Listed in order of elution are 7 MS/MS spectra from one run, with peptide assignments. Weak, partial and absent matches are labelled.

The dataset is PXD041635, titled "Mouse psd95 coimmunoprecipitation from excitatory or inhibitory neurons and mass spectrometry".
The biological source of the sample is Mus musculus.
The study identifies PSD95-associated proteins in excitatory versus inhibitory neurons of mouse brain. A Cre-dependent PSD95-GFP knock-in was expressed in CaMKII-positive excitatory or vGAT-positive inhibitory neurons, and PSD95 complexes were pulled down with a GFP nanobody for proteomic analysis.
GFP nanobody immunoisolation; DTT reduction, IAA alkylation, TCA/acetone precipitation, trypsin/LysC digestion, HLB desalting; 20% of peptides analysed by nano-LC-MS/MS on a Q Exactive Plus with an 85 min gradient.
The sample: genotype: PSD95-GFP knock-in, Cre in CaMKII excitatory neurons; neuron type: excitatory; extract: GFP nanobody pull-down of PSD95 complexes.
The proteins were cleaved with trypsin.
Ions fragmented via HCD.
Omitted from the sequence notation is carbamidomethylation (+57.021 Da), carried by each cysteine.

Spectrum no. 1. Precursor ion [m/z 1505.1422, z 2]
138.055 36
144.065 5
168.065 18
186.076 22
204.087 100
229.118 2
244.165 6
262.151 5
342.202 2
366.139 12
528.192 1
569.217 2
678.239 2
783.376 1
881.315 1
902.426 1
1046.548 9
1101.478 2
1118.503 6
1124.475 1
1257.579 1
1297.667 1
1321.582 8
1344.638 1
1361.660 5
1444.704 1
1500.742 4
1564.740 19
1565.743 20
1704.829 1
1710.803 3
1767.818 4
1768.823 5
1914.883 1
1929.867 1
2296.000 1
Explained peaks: 244.17 -> y(2) | 229.12 -> b(2) | 342.20 -> b(3) | 902.43 -> b(8) | 1118.50 -> b(10) | 1101.48 -> b(10)-NH3 | 138.06 -> oxonium HexNAc fragment | 144.07 -> oxonium HexNAc fragment | 168.07 -> oxonium HexNAc-2H2O | 186.08 -> oxonium HexNAc-H2O | 204.09 -> oxonium HexNAc | 366.14 -> oxonium HexHexNAc | 528.19 -> oxonium Hex2HexNAc | 1361.66 -> Y0 | 1564.74 -> Y1 | 1710.80 -> Y1+Fuc | 1767.82 -> Y2 | 1929.87 -> Y3 | 1565.74 -> Y1 isotope | 1768.82 -> Y2 isotope
Best hit: VELVAM[Oxidation]N[Glycan:HexNAc5Hex3Fuc1]ETDPK
P(correct): 90%
Runners-up: none in contention
Monoisotopic mass: 3008.2677 Da
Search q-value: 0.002
Protein: Glutamate receptor ionotropic, NMDA 2B (Grin2b, Q01097)
Taxon: Mus musculus
Residues whose order the peaks leave open: V1-E2, V4-E8, T9-D10, P11-K12

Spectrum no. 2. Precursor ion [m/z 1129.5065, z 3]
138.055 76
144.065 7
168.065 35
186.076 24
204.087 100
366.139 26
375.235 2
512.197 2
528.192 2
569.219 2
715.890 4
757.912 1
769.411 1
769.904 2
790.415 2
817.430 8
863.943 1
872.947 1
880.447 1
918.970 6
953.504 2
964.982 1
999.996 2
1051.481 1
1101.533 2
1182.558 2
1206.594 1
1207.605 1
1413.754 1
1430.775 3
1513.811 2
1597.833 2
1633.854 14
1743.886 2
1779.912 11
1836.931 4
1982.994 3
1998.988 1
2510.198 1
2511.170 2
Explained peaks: none made
Best hit: not identified

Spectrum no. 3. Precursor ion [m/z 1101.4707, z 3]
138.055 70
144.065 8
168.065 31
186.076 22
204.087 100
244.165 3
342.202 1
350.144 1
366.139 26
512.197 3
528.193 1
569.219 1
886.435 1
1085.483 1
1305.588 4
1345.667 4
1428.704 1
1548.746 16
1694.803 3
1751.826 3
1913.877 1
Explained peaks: 244.17 -> y(2) | 342.20 -> b(3) | 886.44 -> b(8) | 1085.48 -> b(10)-NH3 | 138.06 -> oxonium HexNAc fragment | 144.07 -> oxonium HexNAc fragment | 168.07 -> oxonium HexNAc-2H2O | 186.08 -> oxonium HexNAc-H2O | 204.09 -> oxonium HexNAc | 366.14 -> oxonium HexHexNAc | 512.20 -> oxonium HexHexNAcFuc | 528.19 -> oxonium Hex2HexNAc | 1345.67 -> Y0 | 1548.75 -> Y1 | 1694.80 -> Y1+Fuc | 1751.83 -> Y2 | 1913.88 -> Y3
Best hit: VELVAMNETDPK with an N-glycan of about 1956 Da, composition not settled, taking the precursor as the M+1 isotope peak
P(correct): 90%
Runners-up: none in contention

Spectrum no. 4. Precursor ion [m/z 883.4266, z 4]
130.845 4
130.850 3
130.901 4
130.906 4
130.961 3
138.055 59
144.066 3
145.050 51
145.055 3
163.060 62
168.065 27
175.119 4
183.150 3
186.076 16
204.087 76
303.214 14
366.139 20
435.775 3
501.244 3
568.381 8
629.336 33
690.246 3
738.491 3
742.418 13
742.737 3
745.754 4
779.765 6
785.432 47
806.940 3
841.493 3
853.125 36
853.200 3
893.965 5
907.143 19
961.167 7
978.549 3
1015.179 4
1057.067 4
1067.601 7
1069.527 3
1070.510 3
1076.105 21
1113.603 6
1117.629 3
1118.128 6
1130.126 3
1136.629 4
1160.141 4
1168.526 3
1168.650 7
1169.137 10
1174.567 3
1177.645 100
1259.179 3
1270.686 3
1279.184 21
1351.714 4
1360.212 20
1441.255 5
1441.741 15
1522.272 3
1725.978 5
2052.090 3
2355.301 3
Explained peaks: 303.21 -> y(2) | 629.34 -> y(5) | 742.42 -> y(6) | 841.49 -> y(7) | 978.55 -> y(8) | 1136.63 -> y(10) | 568.38 -> b(5) | 738.49 -> b(7) | 138.06 -> oxonium HexNAc fragment | 144.07 -> oxonium HexNAc fragment | 168.07 -> oxonium HexNAc-2H2O | 186.08 -> oxonium HexNAc-H2O | 204.09 -> oxonium HexNAc | 366.14 -> oxonium HexHexNAc | 785.43 -> Y1+++ | 853.13 -> Y2+++ | 907.14 -> Y3+++ | 961.17 -> Y4+++ | 1015.18 -> Y5+++ | 1076.11 -> Y0++ | 1177.65 -> Y1++ | 1279.18 -> Y2++ | 1360.21 -> Y3++ | 1441.26 -> Y4++ | 1522.27 -> Y5++
Best hit: KLVQVGIYN[Glycan:HexNAc2Hex6]GTHVIPNDRK picked at isotope +1
P(correct): 90%
Runners-up: none in contention
Monoisotopic mass: 3528.6717 Da
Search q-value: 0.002
Protein: Glutamate receptor ionotropic, NMDA 1 (Grin1, P35438)
Taxon: Mus musculus
Residues whose order the peaks leave open: K1-V5, G6-I7, Y8-N9, G10-T11, P15-D17, R18-K19

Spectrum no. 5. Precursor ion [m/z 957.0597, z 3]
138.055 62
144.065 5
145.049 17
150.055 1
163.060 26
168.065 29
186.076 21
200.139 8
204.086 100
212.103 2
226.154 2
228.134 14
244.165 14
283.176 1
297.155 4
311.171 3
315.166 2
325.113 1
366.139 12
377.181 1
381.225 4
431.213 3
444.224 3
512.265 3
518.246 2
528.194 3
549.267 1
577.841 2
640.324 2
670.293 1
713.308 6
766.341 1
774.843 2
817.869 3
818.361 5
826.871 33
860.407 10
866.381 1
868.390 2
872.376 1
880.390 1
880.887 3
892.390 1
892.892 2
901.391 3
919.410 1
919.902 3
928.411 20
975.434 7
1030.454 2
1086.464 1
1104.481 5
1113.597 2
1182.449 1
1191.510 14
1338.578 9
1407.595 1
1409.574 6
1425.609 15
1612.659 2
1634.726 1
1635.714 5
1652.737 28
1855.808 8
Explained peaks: 244.17 -> y(2) | 381.23 -> y(3) | 512.27 -> y(4) | 640.32 -> y(5) | 860.41 -> y(7) | 975.43 -> y(8) | 1104.48 -> y(9) | 1191.51 -> y(10) | 1338.58 -> y(11) | 1425.61 -> y(12) | 713.31 -> y(12)++ | 228.13 -> b(2) | 315.17 -> b(3) | 549.27 -> b(5) | 1409.57 -> b(12) | 226.15 -> y(2)-H2O | 1086.46 -> y(9)-H2O | 1407.60 -> y(12)-H2O | 297.16 -> b(3)-H2O | 444.22 -> b(4)-H2O | 200.14 -> a(2) | 138.06 -> oxonium HexNAc fragment | 144.07 -> oxonium HexNAc fragment | 168.07 -> oxonium HexNAc-2H2O | 186.08 -> oxonium HexNAc-H2O | 204.09 -> oxonium HexNAc | 366.14 -> oxonium HexHexNAc | 528.19 -> oxonium Hex2HexNAc | 826.87 -> Y0++ | 928.41 -> Y1++ | 1652.74 -> Y0 | 1855.81 -> Y1
Best hit: N[Glycan:HexNAc2Hex5]LSFSEDGYQMHPK
P(correct): 90%
Runners-up: none in contention
Monoisotopic mass: 2868.1529 Da
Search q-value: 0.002
Protein: Glutamate receptor ionotropic, NMDA 2B (Grin2b, Q01097)
Taxon: Mus musculus
Residues whose order the peaks leave open: N1-L2, G8-Y9, P13-K14

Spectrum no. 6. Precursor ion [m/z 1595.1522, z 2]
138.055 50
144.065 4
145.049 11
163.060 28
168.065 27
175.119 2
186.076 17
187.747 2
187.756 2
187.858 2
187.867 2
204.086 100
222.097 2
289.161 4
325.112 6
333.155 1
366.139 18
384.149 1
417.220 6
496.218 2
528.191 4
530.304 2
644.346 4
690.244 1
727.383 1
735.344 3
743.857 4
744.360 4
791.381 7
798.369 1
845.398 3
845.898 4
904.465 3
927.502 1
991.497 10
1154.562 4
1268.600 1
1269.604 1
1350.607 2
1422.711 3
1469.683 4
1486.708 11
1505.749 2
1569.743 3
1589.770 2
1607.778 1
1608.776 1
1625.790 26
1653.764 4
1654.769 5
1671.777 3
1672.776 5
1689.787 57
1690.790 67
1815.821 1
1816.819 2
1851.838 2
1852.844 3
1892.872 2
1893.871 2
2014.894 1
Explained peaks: 175.12 -> y(1) | 289.16 -> y(2) | 417.22 -> y(3) | 530.30 -> y(4) | 644.35 -> y(5) | 791.38 -> y(6) | 904.47 -> y(7) | 991.50 -> y(8) | 1154.56 -> y(9) | 1268.60 -> y(10) | 333.16 -> b(3) | 496.22 -> b(4) | 727.38 -> y(6)-CH4SO | 927.50 -> y(8)-CH4SO | 138.06 -> oxonium HexNAc fragment | 144.07 -> oxonium HexNAc fragment | 168.07 -> oxonium HexNAc-2H2O | 186.08 -> oxonium HexNAc-H2O | 204.09 -> oxonium HexNAc | 366.14 -> oxonium HexHexNAc | 528.19 -> oxonium Hex2HexNAc | 743.86 -> Y0++ | 845.40 -> Y1++ | 1486.71 -> Y0 | 1689.79 -> Y1 | 1892.87 -> Y2 | 744.36 -> Y0++ isotope | 845.90 -> Y1++ isotope | 1269.60 -> y(10) isotope | 1690.79 -> Y1 isotope | 1893.87 -> Y2 isotope
Best hit: FAN[Glycan:HexNAc2Hex8]YSIM[Oxidation]NLQNR
P(correct): 90%
Runners-up: none in contention
Monoisotopic mass: 3188.2848 Da
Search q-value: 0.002
Protein: Glutamate receptor ionotropic, NMDA 1 (Grin1, P35438)
Taxon: Mus musculus
Residues whose order the peaks leave open: F1-A2

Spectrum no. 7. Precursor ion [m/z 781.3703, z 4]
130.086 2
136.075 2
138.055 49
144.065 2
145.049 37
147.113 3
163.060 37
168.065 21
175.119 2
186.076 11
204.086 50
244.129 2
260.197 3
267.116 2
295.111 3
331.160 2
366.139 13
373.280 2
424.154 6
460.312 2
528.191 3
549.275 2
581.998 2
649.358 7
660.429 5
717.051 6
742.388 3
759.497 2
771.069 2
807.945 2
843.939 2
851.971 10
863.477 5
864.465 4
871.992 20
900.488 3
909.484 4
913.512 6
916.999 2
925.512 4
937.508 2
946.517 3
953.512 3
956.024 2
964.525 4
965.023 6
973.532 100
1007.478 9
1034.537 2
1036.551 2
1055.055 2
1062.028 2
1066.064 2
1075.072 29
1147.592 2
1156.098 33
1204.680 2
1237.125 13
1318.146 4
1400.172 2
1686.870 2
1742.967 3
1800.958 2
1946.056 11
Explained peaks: 147.11 -> y(1) | 260.20 -> y(2) | 373.28 -> y(3) | 460.31 -> y(4) | 660.43 -> y(6) | 759.50 -> y(7) | 807.95 -> y(14)++ | 244.13 -> b(2) | 331.16 -> b(3) | 742.39 -> b(6) | 130.09 -> y(1)-NH3 | 138.06 -> oxonium HexNAc fragment | 144.07 -> oxonium HexNAc fragment | 168.07 -> oxonium HexNAc-2H2O | 186.08 -> oxonium HexNAc-H2O | 204.09 -> oxonium HexNAc | 366.14 -> oxonium HexHexNAc | 528.19 -> oxonium Hex2HexNAc | 649.36 -> Y1+++ | 717.05 -> Y2+++ | 771.07 -> Y3+++ | 871.99 -> Y0++ | 973.53 -> Y1++ | 1075.07 -> Y2++ | 1156.10 -> Y3++ | 1237.13 -> Y4++ | 1318.15 -> Y5++ | 1742.97 -> Y0 | 1946.06 -> Y1
Best hit: KDSPWKQN[Glycan:HexNAc2Hex6]VSLSILK picked at isotope +1
P(correct): 90%
Runners-up: none in contention
Monoisotopic mass: 3120.4484 Da
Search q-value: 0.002
Protein: Glutamate receptor ionotropic, NMDA 1 (Grin1, P35438)
Taxon: Mus musculus
Residues whose order the peaks leave open: P4-K6, Q7-N8, S10-L11